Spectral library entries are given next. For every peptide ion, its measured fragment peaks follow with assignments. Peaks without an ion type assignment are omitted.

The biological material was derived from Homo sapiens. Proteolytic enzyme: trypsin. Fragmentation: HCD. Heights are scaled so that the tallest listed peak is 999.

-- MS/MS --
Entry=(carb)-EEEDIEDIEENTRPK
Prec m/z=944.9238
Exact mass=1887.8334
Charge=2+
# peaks
MZ=102.06; I=312; id=Imm-E
MZ=129.10; I=105; id=y(1)-H2O
MZ=130.09; I=98; id=y(1)-NH3
MZ=145.06; I=322; id=a(1)
MZ=173.06; I=999; id=b(1)
MZ=241.08; I=380; id=int EE-H2O
MZ=244.17; I=235; id=y(2)
MZ=245.08; I=251; id=int ED
MZ=259.09; I=455; id=int EE
MZ=302.10; I=341; id=b(2)
MZ=356.11; I=276; id=int EED-H2O
MZ=358.16; I=236; id=int EDI
MZ=374.12; I=642; id=int EED
MZ=473.19; I=119; id=int DIED
MZ=501.32; I=131; id=y(4)
MZ=546.17; I=413; id=b(4)
MZ=615.36; I=152; id=y(5)
MZ=744.40; I=322; id=y(6)
MZ=873.44; I=617; id=y(7)
MZ=986.53; I=506; id=y(8)
MZ=1084.54; I=137; id=y(9)-NH3
MZ=1101.55; I=985; id=y(9)
MZ=1212.59; I=187; id=y(10)-H2O
MZ=1213.57; I=113; id=y(10)-NH3
MZ=1230.59; I=890; id=y(10)
MZ=1343.69; I=289; id=y(11)
MZ=1458.69; I=199; id=y(12)
Estimated probability: 0.99

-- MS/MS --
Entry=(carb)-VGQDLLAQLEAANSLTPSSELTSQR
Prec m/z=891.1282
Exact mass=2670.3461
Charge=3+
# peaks
MZ=115.09; I=147; id=a(1)
MZ=143.08; I=161; id=b(1)
MZ=175.12; I=17; id=y(1)
MZ=185.09; I=21; id=int PS
MZ=186.09; I=24; id=int GQ
MZ=199.11; I=20; id=int TP
MZ=215.14; I=17; id=int LT
MZ=257.12; I=21; id=int AAN
MZ=301.11; I=121; id=int GQD
MZ=303.18; I=17; id=y(2)
MZ=390.21; I=22; id=y(3)
MZ=414.20; I=35; id=int GQDL
MZ=416.21; I=25; id=int NSLT
MZ=443.19; I=225; id=b(4)
MZ=491.26; I=77; id=y(4)
MZ=502.75; I=238; id=y(9)++
MZ=528.28; I=32; id=a(5)
MZ=553.28; I=101; id=y(10)++
MZ=556.27; I=261; id=b(5)
MZ=604.35; I=35; id=y(5)
MZ=669.36; I=112; id=b(6)
MZ=740.40; I=40; id=b(7)
MZ=820.42; I=35; id=y(7)
MZ=907.44; I=97; id=y(8)
MZ=1004.50; I=999; id=y(9)
MZ=1105.55; I=405; id=y(10)
MZ=1110.57; I=27; id=b(10)
MZ=1218.63; I=65; id=y(11)
MZ=1305.66; I=64; id=y(12)
MZ=1419.71; I=37; id=y(13)
Estimated probability: 0.99

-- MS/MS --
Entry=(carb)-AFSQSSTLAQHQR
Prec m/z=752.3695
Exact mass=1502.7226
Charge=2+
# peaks
MZ=101.07; I=85; id=Imm-Q
MZ=110.07; I=125; id=Imm-H
MZ=120.08; I=714; id=Imm-F
MZ=175.12; I=162; id=y(1)
MZ=216.10; I=129; id=int SQ
MZ=234.12; I=28; id=a(2)
MZ=262.12; I=420; id=b(2)
MZ=285.12; I=19; id=int SQS-H2O
MZ=303.13; I=30; id=int SQS
MZ=303.18; I=296; id=y(2)
MZ=321.16; I=19; id=a(3)
MZ=331.14; I=172; id=b(3)-H2O
MZ=345.16; I=72; id=int FSQ-H2O
MZ=349.15; I=241; id=b(3)
MZ=363.16; I=106; id=int FSQ
MZ=440.24; I=375; id=y(3)
MZ=450.20; I=31; id=int FSQS
MZ=459.20; I=32; id=b(4)-H2O
MZ=477.21; I=72; id=b(4)
MZ=514.27; I=94; id=y(9)++
MZ=546.23; I=25; id=b(5)-H2O
MZ=551.26; I=19; id=y(4)-NH3
MZ=564.24; I=275; id=b(5)
MZ=568.30; I=317; id=y(4)
MZ=569.29; I=116; id=y(10)-H2O++
MZ=569.79; I=146; id=y(10)-NH3++
MZ=578.30; I=122; id=y(10)++
MZ=612.80; I=104; id=y(11)-H2O++
MZ=613.30; I=40; id=y(11)-NH3++
MZ=621.81; I=436; id=y(11)++
MZ=633.26; I=36; id=b(6)-H2O
MZ=639.33; I=663; id=y(5)
MZ=686.34; I=76; id=y(12)-H2O++
MZ=686.83; I=93; id=y(12)-NH3++
MZ=695.35; I=442; id=y(12)++
MZ=743.37; I=149; id=parent-H2O++
MZ=743.86; I=302; id=parent-NH3++
MZ=847.39; I=102; id=b(8)-H2O
MZ=853.47; I=336; id=y(7)
MZ=940.50; I=628; id=y(8)
MZ=1010.50; I=31; id=y(9)-NH3
MZ=1027.53; I=999; id=y(9)
MZ=1138.55; I=76; id=y(10)-NH3
MZ=1155.59; I=262; id=y(10)
MZ=1225.60; I=32; id=y(11)-NH3
MZ=1242.62; I=272; id=y(11)
Estimated probability: 0.99